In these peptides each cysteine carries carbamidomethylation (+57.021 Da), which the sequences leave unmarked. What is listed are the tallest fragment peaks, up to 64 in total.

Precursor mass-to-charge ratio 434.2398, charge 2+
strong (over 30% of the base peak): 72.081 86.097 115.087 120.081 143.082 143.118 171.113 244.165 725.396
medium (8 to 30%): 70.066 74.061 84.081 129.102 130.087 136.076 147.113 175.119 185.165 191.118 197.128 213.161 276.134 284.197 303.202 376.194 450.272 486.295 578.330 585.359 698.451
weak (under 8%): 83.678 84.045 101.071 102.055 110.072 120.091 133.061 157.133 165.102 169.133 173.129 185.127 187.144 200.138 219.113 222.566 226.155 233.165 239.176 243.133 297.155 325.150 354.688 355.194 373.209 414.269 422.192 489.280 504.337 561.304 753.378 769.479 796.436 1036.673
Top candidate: AAFQFGVK
Confidence: confident, 99%
Calculated monoisotopic mass: 866.4650 Da | Precursor mass error: +0.0 ppm | Share of listed intensity explained: 49% | Bonds covered: 6 of 7 | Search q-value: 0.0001
Peaks accounted for: imm(F) (120.081), imm(V) (72.081), a2 (115.087), y6 (725.396), b2 (143.082), y4 (450.272), y1 (147.113), y1-H2O (129.102), imm(K-NH3) (84.081), internal FQ (276.134), y5 (578.330), y1-NH3 (130.087), internal AF-CO (191.118), y3 (303.202), y5-NH3 (561.304), internal AF (219.113), imm(Q) (101.071), y6-NH3++ (354.688), y7 (796.436), imm(Q-NH3) (84.045)

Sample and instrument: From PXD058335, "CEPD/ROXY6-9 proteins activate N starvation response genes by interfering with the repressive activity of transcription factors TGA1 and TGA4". The sample comes from Arabidopsis thaliana. Sample details: strain: Col-0; material: root; treatment: biotin 150 µM, 1 h; extract: streptavidin pull-down of biotinylated proteins. Proteins were digested with trypsin. The measurements were made on Q Exactive HF. Fragment peaks have been charge-reduced to 1+ wherever their charge could be determined.